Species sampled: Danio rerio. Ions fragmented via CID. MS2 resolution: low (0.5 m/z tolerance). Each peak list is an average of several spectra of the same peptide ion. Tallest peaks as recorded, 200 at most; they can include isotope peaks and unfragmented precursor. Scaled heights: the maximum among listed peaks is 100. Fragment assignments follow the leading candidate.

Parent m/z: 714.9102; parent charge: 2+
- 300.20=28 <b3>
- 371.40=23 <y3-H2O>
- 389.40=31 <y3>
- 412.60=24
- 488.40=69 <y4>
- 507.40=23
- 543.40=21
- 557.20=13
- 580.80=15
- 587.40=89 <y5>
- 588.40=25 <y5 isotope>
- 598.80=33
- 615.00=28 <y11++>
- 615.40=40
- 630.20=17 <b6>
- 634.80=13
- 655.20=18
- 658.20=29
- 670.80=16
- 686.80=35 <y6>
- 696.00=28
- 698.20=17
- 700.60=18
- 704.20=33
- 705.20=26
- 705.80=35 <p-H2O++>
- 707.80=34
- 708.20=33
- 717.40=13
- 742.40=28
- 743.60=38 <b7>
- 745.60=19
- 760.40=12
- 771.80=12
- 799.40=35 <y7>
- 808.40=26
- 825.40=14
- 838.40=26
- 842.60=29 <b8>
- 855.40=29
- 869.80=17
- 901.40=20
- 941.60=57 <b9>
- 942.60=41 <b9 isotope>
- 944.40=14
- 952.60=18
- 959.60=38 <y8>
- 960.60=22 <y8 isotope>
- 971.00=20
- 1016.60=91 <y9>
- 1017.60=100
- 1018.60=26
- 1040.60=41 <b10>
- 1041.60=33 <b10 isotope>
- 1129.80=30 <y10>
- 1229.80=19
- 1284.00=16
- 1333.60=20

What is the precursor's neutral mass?
Taking the proton mass 1.00728 off the m/z and then multiplying by 2 gives 1427.806 Da.

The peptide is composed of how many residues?
Number of residues: 13.

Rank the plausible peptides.
AEVLGC(+57.02)LVVVELK
Conf.: 0.99

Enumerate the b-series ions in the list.
b3, b6, b7, b8, b9 and b10.

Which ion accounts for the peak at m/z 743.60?
The ion observed at m/z 743.60 is b7. It represents the first 7 residues (AEVLGCL), charge 1+.